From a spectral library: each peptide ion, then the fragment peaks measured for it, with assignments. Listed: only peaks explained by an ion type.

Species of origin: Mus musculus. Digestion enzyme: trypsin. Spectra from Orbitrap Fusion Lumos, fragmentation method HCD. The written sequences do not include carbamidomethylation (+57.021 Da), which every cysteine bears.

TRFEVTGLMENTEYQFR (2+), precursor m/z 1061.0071
158.092 104 y1-17
175.118 430 y1
241.128 440 b2-17
258.155 185 b2
277.118 147 internal-FE
292.128 97 internal-YQ
305.159 118 y2-17
322.187 111 y2
388.196 146 b3-17
506.269 101 a4
517.242 277 b4-17
534.264 404 b4
613.310 652 y4
633.333 136 b5
734.384 107 b6
742.360 97 y5
791.405 128 b7
843.401 154 y6
904.487 319 b8
940.411 105 y7-17
957.442 431 y7
1010.477 134 y16^2+
1035.529 298 b9
1051.989 576 parent-18^2+
1052.496 999 parent-17^2+
1086.488 276 y8
1164.567 417 b10
1217.532 519 y9
1278.603 175 b11
1330.604 211 y10
1379.653 125 b12
1387.620 641 y11
1488.680 917 y12
1508.711 735 b13
1587.736 659 y13
1643.766 148 a14
1671.752 217 b14
1716.785 199 y14
1799.793 150 b15
1863.853 521 y15
1946.889 203 b16
How sure: 0.99